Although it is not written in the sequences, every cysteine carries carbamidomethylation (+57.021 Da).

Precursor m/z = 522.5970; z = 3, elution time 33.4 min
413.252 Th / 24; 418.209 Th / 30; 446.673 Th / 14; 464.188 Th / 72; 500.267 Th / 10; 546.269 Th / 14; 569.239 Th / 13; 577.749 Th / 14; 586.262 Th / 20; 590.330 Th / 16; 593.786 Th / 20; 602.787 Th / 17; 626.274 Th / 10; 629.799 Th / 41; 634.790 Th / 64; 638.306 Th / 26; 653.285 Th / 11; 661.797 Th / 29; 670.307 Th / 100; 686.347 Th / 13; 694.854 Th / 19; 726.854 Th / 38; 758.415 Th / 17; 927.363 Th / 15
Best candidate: none found
Measured neutral mass: 1564.769 Da

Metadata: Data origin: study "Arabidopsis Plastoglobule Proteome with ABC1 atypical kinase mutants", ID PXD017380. Sample: Arabidopsis thaliana. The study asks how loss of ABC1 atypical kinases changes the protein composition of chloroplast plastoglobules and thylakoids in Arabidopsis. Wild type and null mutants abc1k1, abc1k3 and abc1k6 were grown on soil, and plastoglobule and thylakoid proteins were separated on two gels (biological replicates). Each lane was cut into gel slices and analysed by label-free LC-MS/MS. Experimental condition: strain: Col-0; time: 2.5 weeks growth; medium: soil, 16 hour photoperiod. Digestion was done with trypsin. The data come from Q Exactive.